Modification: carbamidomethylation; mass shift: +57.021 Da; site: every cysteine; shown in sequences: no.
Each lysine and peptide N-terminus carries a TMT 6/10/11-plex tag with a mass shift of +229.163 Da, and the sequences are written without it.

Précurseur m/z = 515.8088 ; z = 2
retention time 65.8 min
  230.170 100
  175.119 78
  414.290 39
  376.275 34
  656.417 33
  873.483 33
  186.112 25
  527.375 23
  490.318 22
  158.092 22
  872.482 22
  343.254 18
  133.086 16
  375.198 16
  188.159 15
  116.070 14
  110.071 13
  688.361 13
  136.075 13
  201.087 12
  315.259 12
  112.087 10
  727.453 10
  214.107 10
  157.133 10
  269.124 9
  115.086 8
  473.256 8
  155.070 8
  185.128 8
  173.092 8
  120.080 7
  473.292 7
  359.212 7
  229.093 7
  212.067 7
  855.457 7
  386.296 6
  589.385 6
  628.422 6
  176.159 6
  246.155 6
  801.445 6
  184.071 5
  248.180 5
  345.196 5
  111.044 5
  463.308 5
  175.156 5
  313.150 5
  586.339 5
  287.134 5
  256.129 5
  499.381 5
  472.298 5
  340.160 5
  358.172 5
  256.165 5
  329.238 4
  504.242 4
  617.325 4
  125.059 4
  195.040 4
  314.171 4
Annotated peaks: 112.087 -> R-NH3 immonium | 158.092 -> y1-NH3 | 175.119 -> y1 | 230.170 -> intact tag | 287.134 -> y2-NH3 | 314.171 -> int(AIE) | 315.259 -> a1 | 343.254 -> b1 | 358.172 -> y3-NH3 | 375.198 -> y3 | 386.296 -> a2 | 414.290 -> b2 | 499.381 -> a3 | 504.242 -> y4 | 527.375 -> b3 | 617.325 -> y5 | 628.422 -> a4 | 656.417 -> b4 | 688.361 -> y6 | 727.453 -> b5
Proposed peptide: LAIEAER, 0.99
PTMs: only the fixed ones
Formula: C42[13C]4H80N11[15N]O14
Theoretical neutral mass: 1029.6021 Da
Precursor error: +0.9 ppm
Share of listed intensity explained: 49%
Backbone bonds with an ion: 6 of 6
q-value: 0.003
From protein: Coiled-coil domain-containing protein 50 (CCDC50, Q8IVM0)
Position in protein: 95-101
Precursor neutral mass: 1029.603 Da

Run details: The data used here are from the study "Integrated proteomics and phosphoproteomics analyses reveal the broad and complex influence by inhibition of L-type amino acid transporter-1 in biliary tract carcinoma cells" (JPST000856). Species of origin: Homo sapiens. Sample details: strain: KKU-213; material: biliary tract cancer cells; extract: whole proteome. The proteins were cleaved with trypsin. The peptides were measured on Q Exactive.